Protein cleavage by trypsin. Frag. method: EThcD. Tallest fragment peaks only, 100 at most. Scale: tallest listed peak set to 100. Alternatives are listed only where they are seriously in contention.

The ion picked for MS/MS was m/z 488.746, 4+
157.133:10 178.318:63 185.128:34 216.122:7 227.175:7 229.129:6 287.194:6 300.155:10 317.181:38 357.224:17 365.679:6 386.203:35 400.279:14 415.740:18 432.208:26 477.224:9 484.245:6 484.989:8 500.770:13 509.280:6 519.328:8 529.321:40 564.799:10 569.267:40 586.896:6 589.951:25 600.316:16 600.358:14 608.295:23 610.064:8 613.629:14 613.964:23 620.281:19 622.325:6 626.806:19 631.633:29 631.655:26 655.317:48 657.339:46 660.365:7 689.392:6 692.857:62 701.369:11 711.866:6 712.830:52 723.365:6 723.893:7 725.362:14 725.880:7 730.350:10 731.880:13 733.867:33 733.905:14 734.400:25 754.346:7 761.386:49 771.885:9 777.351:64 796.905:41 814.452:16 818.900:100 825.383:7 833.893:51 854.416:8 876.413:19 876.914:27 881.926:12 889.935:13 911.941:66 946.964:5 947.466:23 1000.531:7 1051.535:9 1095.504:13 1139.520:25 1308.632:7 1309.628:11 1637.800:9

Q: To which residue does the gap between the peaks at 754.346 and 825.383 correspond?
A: The spacing comes out at 71.037. That corresponds to alanine (A), residue mass 71.037.

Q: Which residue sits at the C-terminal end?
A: Residue: lysine (K).

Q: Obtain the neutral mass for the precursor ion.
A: That works out to 1950.955 Da: (m/z − 1.00728) × 4.

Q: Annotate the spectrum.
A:
- 157.133: a2
- 185.128: b2
- 287.194: z2
- 300.155: b3
- 317.181: c3
- 400.279: z3
- 415.740: y7^2
- 432.208: c4
- 477.224: c9^2
- 484.245: prec-18^4
- 500.770: z8^2
- 529.321: z4
- 564.799: z9^2
- 569.267: c5
- 589.951: y15^3
- 600.316: z10^2
- 608.295: c16^3
- 613.629: y16^3
- 613.964: y16^3 isotope
- 626.806: c11^2
- 655.317: c12^2
- 657.339: z11^2
- 660.365: y5
- 692.857: z12^2
- 701.369: z6
- 712.830: c13^2
- 754.346: c7
- 761.386: z13^2
- 777.351: c14^2
- 814.452: z7
- 818.900: z14^2
- 825.383: c8
- 833.893: c15^2
- 876.413: z15^2
- 876.914: z15^2 isotope
- 911.941: c16^2
- 1000.531: z8
- 1139.520: c10
- 1309.628: c12
- 1637.800: z14+1

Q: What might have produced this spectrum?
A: LADDHANAQWLGDELRK (very strong, 99%)

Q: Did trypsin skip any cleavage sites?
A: The number of missed sites is 1: after R16.

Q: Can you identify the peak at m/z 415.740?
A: Peak m/z 415.740 -> y7^2: the last 7 residues (LGDELRK), charge 2+.